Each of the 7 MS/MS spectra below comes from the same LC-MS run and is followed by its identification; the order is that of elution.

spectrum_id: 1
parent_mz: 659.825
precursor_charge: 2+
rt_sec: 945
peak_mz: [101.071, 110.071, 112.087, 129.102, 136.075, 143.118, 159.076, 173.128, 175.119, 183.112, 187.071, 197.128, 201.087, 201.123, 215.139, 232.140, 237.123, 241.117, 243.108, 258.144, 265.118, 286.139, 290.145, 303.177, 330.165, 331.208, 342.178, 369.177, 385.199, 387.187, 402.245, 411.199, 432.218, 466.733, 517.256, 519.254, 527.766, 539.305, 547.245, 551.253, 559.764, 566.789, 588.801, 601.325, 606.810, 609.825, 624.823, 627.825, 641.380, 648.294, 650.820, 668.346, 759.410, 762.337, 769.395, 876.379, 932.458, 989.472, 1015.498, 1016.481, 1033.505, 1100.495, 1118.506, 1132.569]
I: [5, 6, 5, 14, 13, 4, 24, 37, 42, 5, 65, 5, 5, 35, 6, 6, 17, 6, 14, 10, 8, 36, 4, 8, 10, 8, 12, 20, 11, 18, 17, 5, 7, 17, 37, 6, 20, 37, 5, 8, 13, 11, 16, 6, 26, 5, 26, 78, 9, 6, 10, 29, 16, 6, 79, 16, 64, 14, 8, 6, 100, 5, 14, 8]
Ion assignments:
- y1 +R, 175.119
- y2 +K[Formyl], 331.208
- y3 +A, 402.245
- y4 +H, 539.305
- y5 +E, 668.346
- y6 +T, 769.395
- y6++, 385.199
- y7 +Y, 932.458
- y7++, 466.733
- y8 +T, 1033.505
- y8++, 517.256
- y9 +V, 1132.569
- y9++, 566.789
- b2 +DA, 187.071
- b3 +V, 286.139
- b4 +T, 387.187
- y8-H2O, 1015.498
- y8-NH3, 1016.481
- b4-H2O, 369.177
- a2, 159.076
- a3, 258.144
- prec-H2O++, 650.820
- int VT-CO, 173.128
- int VT-H2O, 183.112
- int VT, 201.123
- int TY-CO, 237.123
- int TY, 265.118
- H immonium, 110.071
- R-NH3 immonium, 112.087
- Y immonium, 136.075
Candidates:
* DAVTYTEHAK[Formyl]R (confidence 90%)
Formula: C56H87N17O20 | Matched intensity: 66% | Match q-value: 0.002 | Measured neutral mass: 1317.635 Da

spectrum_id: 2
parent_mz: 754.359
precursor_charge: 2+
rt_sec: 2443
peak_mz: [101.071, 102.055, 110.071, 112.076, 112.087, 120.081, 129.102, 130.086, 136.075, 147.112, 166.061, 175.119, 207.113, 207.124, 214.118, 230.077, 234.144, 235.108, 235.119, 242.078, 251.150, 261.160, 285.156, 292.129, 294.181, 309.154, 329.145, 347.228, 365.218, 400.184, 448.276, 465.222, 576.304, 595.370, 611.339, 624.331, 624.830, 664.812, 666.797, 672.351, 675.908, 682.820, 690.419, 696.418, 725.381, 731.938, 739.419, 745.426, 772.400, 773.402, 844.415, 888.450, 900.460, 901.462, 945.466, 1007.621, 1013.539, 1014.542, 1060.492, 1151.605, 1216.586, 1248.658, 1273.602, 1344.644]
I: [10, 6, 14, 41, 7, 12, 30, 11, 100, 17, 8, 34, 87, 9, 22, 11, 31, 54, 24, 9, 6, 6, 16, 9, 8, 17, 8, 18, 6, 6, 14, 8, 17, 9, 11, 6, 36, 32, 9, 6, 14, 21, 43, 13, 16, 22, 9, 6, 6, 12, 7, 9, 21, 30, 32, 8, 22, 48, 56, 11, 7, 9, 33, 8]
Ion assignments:
- y1 +K, 147.112
- y2 +S, 234.144
- y3 +L, 347.228
- y4 +T, 448.276
- y5 +Y, 611.339
- y6 +N, 725.381
- y7 +Y, 888.450
- y8 +G, 945.466
- y9 +D, 1060.492
- y10 +K[Formyl], 1216.586
- y11 +G, 1273.602
- y12 +A, 1344.644
- b2 +YA, 235.108
- b3 +G, 292.129
- y1-H2O, 129.102
- y1-NH3, 130.086
- a2, 207.113
- int GK[Formyl], 214.118
- int AGK[Formyl], 285.156
- int GK[Formyl]D, 329.145
- int AGK[Formyl]D, 400.184
- Y immonium, 136.075
Candidates:
* YAGK[Formyl]DGYNYTLSK (confidence 90%)
Formula: C68H98N16O23 | Matched intensity: 48% | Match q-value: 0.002 | Measured neutral mass: 1506.703 Da

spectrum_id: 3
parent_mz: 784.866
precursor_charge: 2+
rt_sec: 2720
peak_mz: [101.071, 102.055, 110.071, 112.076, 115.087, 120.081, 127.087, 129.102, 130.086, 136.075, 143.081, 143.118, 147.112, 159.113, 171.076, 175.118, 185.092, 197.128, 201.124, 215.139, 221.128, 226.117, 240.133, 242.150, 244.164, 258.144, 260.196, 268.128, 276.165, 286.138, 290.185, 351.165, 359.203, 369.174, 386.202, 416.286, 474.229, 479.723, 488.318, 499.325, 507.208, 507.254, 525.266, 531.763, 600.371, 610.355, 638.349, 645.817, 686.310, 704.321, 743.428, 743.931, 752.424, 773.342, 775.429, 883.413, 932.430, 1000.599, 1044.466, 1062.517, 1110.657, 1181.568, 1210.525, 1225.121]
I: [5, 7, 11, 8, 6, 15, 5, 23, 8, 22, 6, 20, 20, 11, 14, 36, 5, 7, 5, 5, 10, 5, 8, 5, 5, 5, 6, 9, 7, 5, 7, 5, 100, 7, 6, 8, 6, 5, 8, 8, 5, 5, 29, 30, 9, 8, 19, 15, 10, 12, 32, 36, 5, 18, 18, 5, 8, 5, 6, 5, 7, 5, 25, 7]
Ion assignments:
- y1 +R, 175.118
- y3 +PS, 359.203
- y4 +D, 474.229
- y6 +PD, 686.310
- y7 +S, 773.342
- y9 +FK[Methyl], 1062.517
- y9++, 531.763
- y11++ +LD, 645.817
- b4, 507.208
- b7 +FK[Methyl]S, 883.413
- b10 +PDD, 1210.525
- F immonium, 120.081
- Y immonium, 136.075
Candidates:
* YDLDFK[Methyl]SPDDPSR (confidence 90%)
Formula: C69H101N17O25 | Matched intensity: 37% | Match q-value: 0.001 | Measured neutral mass: 1567.717 Da

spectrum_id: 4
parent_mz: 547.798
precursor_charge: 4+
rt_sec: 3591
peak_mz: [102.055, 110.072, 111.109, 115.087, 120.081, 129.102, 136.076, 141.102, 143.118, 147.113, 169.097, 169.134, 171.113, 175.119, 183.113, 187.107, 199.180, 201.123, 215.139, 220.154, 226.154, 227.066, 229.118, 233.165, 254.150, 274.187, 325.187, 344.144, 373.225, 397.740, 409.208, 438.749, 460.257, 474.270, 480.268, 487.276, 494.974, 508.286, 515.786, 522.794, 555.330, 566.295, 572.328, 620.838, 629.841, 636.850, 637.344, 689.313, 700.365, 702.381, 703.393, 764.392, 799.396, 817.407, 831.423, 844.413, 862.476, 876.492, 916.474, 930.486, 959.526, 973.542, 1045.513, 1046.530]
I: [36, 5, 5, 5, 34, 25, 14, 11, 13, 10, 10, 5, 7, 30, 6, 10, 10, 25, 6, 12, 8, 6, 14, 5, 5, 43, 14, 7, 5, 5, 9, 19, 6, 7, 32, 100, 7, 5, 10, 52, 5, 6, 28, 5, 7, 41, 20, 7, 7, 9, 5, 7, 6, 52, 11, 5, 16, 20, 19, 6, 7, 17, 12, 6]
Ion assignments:
- y1 +R, 175.119
- y2 +V, 274.187
- y4 +YE, 566.295
- y7 +PK[Methyl]A, 876.492
- y7++, 438.749
- y8 +P, 973.542
- y8++, 487.276
- y8+++, 325.187
- y9++ +A, 522.794
- y10++ +V, 572.328
- y11++ +E, 636.850
- b2 +KP, 226.154
- b3 +F, 373.225
- b4 +S, 460.257
- b6 +IE, 702.381
- b7 +D, 817.407
- b7++, 409.208
- b8 +V, 916.474
- b9 +E, 1045.513
- b5-H2O, 555.330
- b7-H2O, 799.396
- int AP-CO, 141.102
- int VA-CO, 143.118
- int AP, 169.097
- int VA, 171.113
- int SI-H2O, 183.113
- int SI, 201.123
- int VE, 229.118
- int EDV, 344.144
- int PK[Methyl]AY, 474.270
- int PFSIED, 689.313
- int PPK[Methyl]AYE, 700.365
- E immonium, 102.055
- F immonium, 120.081
- Y immonium, 136.076
Candidates:
* KPFSIEDVEVAPPK[Methyl]AYEVR (confidence 85%)
Formula: C101H158N24O30 | Matched intensity: 73% | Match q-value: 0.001 | Measured neutral mass: 2187.163 Da

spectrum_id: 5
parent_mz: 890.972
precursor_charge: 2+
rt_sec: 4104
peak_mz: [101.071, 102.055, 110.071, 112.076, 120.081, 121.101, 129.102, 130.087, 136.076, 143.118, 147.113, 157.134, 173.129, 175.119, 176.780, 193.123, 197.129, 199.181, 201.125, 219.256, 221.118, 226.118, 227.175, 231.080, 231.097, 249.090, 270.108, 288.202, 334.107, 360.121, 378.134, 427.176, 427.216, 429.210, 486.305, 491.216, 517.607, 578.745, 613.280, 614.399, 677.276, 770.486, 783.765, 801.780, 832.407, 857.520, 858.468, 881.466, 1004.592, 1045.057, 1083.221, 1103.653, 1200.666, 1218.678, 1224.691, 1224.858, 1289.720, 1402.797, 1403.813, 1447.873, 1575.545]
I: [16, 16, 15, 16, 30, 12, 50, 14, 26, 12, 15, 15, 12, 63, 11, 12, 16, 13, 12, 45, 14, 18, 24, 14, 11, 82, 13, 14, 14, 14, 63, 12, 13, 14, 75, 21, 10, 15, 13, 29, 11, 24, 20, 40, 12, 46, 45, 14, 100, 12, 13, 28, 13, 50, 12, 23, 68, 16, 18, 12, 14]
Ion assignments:
- y1 +R, 175.119
- y4 +PLT, 486.305
- y5 +K, 614.399
- y7 +GV, 770.486
- y8 +S, 857.520
- y9 +F, 1004.592
- y10 +V, 1103.653
- y11 +D, 1218.678
- y12 +A, 1289.720
- y13 +L, 1402.797
- b2 +M[Oxidation]T, 249.090
- b3 +E, 378.134
- b4 +L, 491.216
- b6 +AD, 677.276
- y11-H2O, 1200.666
- b2-H2O, 231.080
- b3-H2O, 360.121
- b4-CH4SO, 427.216
- b6-CH4SO, 613.280
- prec-CH4SO++, 858.468
- prec-H2O++, 881.466
- int TE, 231.097
- E immonium, 102.055
- F immonium, 120.081
Candidates:
* M[Oxidation]TELADVFSGVKPLTR with an M+1 precursor (confidence 99%)
Formula: C78H130N20O25S | Matched intensity: 57% | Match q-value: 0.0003 | Measured neutral mass: 1779.929 Da (M+1 peak)

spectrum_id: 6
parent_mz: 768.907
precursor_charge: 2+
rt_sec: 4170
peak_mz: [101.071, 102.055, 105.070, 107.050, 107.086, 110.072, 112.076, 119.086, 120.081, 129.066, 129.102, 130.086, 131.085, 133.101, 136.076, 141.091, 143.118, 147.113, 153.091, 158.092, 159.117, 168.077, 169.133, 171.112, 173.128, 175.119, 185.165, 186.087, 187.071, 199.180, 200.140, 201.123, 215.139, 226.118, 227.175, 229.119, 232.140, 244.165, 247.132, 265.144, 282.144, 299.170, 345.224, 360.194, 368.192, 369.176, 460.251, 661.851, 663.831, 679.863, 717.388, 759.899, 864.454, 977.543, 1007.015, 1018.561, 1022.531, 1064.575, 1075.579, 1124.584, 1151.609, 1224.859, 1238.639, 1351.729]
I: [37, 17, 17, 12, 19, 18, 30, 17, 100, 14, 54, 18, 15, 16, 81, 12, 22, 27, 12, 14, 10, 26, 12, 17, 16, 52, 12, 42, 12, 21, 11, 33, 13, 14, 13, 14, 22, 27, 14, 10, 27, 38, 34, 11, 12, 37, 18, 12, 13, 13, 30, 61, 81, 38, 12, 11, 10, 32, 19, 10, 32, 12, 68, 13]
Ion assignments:
- y1 +R, 175.119
- y2 +G, 232.140
- y3 +L, 345.224
- y4 +D, 460.251
- y6 +TK[Formyl], 717.388
- y7 +F, 864.454
- y8 +I, 977.543
- y9 +S, 1064.575
- y10 +S, 1151.609
- y11 +S, 1238.639
- y12 +L, 1351.729
- b2 +QG, 186.087
- b3 +L, 299.170
- b2-H2O, 168.077
- b3-NH3, 282.144
- b4-H2O, 368.192
- b4-NH3, 369.176
- a1, 101.071
- a2, 158.092
- prec-H2O++, 759.899
- int GL-CO, 143.118
- int GL, 171.112
- int LS-CO, 173.128
- int LS, 201.123
- int DL, 229.119
- F immonium, 120.081
Candidates:
* QGLSSSIFTK[Formyl]DLGR (confidence 90%)
Formula: C66H109N19O23 | Matched intensity: 58% | Measured neutral mass: 1535.799 Da

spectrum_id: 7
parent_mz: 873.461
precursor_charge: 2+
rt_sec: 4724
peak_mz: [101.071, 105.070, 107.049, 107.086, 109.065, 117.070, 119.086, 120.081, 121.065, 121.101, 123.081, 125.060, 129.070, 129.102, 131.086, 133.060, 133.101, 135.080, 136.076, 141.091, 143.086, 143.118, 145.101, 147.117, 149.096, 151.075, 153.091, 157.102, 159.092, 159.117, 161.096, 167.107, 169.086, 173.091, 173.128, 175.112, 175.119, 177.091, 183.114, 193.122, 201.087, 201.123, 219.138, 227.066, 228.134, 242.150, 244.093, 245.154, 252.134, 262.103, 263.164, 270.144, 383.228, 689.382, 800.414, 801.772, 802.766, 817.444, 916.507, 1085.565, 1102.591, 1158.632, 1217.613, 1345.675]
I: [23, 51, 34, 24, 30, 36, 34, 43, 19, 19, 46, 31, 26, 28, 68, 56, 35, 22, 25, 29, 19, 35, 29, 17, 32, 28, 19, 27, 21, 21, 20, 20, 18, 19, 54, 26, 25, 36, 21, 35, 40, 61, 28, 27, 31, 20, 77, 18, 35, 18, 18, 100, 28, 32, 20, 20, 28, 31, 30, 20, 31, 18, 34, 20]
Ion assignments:
- y1 +N, 133.060
- y2 +E, 262.103
- y6, 689.382
- y7 +Q, 817.444
- y8 +V, 916.507
- y9 +W, 1102.591
- y10 +D, 1217.613
- y11 +Q, 1345.675
- b2 +VT, 201.123
- y2-H2O, 244.093
- y7-NH3, 800.414
- y9-NH3, 1085.565
- b2-H2O, 183.114
- b3-H2O, 270.144
- b4-H2O, 383.228
- a2, 173.128
- Q immonium, 101.071
- W immonium, 159.092
Candidates:
* VTSIQDWVQK[Methyl]TIAEN (confidence 85%)
Formula: C77H124N20O26 | Matched intensity: 34% | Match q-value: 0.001 | Measured neutral mass: 1744.907 Da

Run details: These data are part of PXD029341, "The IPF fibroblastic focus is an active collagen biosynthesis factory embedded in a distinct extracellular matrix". Sample organism: Homo sapiens. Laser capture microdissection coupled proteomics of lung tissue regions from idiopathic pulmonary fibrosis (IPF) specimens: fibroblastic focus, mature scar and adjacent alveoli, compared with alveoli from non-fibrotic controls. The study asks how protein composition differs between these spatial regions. Experimental condition: material: lung tissue, laser capture microdissected; clinical group: non-fibrotic control. Proteolysis: trypsin. MS/MS on Q Exactive HF, fragmentation by HCD.